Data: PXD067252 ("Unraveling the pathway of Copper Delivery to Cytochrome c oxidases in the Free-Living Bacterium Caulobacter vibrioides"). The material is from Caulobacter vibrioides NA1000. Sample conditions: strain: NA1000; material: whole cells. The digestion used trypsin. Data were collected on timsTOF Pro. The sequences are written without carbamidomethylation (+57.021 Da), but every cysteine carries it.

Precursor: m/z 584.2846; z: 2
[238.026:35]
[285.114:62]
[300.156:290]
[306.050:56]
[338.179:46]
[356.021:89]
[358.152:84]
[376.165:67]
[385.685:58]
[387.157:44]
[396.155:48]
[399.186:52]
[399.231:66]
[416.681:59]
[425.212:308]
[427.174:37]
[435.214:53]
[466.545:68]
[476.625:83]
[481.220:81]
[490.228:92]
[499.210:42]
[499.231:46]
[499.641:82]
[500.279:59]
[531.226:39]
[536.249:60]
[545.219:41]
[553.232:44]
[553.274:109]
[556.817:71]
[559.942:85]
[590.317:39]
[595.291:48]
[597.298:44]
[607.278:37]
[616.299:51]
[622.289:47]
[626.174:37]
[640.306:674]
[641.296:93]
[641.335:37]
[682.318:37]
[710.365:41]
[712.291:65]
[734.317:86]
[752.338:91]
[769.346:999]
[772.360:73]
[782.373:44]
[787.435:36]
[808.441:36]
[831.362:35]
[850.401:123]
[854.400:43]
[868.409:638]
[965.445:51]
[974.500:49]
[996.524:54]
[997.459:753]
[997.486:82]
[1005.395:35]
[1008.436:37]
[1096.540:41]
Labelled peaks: y2 (338.179), y3 (425.212), y4 (553.274), y5 (640.306), y6 (769.346), y7 (868.409), y8 (997.459), y8²⁺ (499.231), y9 (1096.540), b3 (300.156), b4 (399.231), y4-NH3 (536.249), y5-H2O (622.289), y6-H2O²⁺ (376.165), y7-H2O (850.401), y8-H2O²⁺ (490.228), b6-H2O (597.298)
Best hit: AVEVESQSYR 99%
PTMs: none
Chemical formula: C49H78N14O19
Matched intensity: 63%
Bond coverage: 8 of 9
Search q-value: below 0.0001
Species: Caulobacter vibrioides
Neutral mass: 1166.555 Da